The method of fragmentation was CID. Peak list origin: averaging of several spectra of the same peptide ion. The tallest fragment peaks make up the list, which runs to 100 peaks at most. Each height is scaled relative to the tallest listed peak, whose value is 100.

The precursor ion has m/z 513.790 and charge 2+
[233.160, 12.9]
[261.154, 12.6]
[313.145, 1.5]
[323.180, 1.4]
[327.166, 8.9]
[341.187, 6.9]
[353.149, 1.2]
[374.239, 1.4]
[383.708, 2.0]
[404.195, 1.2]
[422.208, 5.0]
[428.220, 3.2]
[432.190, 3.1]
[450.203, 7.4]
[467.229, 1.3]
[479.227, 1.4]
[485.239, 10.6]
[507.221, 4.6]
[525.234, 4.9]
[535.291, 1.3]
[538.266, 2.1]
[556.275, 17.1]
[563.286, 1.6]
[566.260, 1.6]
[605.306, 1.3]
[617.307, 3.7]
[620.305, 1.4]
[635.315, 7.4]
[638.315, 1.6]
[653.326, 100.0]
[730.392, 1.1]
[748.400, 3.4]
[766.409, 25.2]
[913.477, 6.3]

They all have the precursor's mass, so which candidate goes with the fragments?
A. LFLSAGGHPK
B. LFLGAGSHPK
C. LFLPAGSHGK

Answer: C (LFLPAGSHGK).

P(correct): 99%
Peak annotations: y7 (653.326); y8 (766.409); y6 (556.275); a2 (233.160); b2 (261.154); y5 (485.239); y7(2+) (327.166); internal PAGSH (450.203); y7-H2O (635.315); y3 (341.187); y9 (913.477); internal PAGSHG (507.221); y8-H2O (748.400); y4 (428.220); y6-H2O (538.266); y8(2+) (383.708); internal PAGS (313.145); y3-H2O (323.180); b3 (374.239); y5-H2O (467.229); internal AGSH (353.149)